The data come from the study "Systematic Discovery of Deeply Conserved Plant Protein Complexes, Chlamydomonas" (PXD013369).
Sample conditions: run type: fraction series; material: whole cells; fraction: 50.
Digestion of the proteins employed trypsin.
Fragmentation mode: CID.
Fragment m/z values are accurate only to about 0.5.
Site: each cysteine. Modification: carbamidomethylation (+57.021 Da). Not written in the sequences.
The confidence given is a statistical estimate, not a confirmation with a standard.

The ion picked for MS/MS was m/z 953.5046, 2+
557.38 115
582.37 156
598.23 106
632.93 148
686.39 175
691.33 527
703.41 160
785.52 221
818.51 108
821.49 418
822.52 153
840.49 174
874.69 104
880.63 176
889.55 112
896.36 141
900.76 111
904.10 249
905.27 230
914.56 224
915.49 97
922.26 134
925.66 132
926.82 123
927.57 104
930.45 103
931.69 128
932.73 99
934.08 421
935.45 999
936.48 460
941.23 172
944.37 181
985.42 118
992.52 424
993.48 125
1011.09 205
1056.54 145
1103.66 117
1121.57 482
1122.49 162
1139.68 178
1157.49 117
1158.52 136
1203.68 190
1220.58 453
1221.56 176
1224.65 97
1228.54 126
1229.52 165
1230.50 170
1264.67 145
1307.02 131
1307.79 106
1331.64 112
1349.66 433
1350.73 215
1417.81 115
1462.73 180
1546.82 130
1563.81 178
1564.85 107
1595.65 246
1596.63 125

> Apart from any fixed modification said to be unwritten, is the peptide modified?
No, there is none to report.

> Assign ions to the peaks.
703.41 y6; 818.51 y7; 992.52 y9; 1121.57 y10; 1220.58 y11; 1349.66 y12; 1462.73 y13; 1563.81 y14; 889.55 y16++; 557.38 b5; 686.39 b6; 785.52 b7; 914.56 b8; 1203.68 b11; 1417.81 b13; 1546.82 b14; 1331.64 y12-H2O; 880.63 b16++ or y16-H2O++; 915.49 b8 M+1; 993.48 y9 M+1; 1122.49 y10 M+1; 1221.56 y11 M+1; 1350.73 y12 M+1; 1564.85 y14 M+1

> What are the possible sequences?
KTITLEVESSDTIENVK
Probability correct: 99%